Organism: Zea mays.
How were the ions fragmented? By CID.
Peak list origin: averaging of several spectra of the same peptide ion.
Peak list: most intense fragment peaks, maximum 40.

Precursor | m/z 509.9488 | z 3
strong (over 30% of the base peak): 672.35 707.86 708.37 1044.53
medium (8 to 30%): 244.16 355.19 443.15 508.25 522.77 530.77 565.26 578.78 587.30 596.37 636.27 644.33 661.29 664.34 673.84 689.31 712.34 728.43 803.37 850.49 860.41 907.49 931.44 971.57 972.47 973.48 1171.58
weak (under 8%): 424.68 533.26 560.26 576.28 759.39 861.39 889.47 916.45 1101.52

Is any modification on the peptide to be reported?
Negative.

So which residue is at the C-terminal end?
K (lysine).

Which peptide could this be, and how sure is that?
- IAGIEHGFFALQPK: 99%

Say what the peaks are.
244.16 (y2) | 355.19 (y3-NH3) | 522.77 (y9++) | 578.78 (y10-NH3++) | 587.30 (y10++) | 672.35 (y12++) | 707.86 (y13++) | 708.37 (y13++ isotope) | 850.49 (y7) | 907.49 (y8) | 972.47 (b9) | 973.48 (b9 isotope) | 1044.53 (y9)